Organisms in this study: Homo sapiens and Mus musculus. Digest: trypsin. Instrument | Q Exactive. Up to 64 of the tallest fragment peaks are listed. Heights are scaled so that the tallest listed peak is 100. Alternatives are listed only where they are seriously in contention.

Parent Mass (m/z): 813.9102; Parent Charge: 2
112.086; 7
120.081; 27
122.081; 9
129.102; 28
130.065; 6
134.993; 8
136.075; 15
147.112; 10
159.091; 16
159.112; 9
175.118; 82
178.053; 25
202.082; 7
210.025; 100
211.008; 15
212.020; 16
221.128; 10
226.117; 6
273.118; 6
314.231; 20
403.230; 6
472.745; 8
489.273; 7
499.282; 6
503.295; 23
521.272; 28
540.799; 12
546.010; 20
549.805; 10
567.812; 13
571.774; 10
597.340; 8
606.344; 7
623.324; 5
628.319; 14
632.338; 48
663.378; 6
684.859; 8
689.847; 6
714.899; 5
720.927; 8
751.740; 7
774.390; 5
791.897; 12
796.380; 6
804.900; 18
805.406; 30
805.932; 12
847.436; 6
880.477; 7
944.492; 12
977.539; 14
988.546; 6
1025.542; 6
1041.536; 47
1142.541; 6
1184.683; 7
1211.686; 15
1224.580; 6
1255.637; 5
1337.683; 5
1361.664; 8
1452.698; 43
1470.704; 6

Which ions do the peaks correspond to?
y1+ +R 175.12; y3+ +LD 403.23; y5+ +FL 663.38; y8++ +SRV 503.30; y9++ +E 567.81; y10++ +E 632.34; y11++ +D 689.85; b10+ 1224.58; b11+ +L 1337.68; b12+ +D 1452.70; y2-NH3+ 273.12; y4-NH3+ 499.28; y8-NH3+ 988.55; y10-H2O++ 623.32; y11-NH3+ 1361.66; a2+ 221.13; precursor-H2O++ 804.90; precursor-NH3++ 805.41; internal FLLD 489.27; imm R-NH3 112.09; imm F 120.08

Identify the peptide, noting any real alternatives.
FTDEESRVFLLDR
Posterior probability: 0.99

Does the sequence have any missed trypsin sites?
1: after R7.

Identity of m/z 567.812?
m/z 567.812 corresponds to y9++, i.e. the last 9 residues (ESRVFLLDR), charge 2+.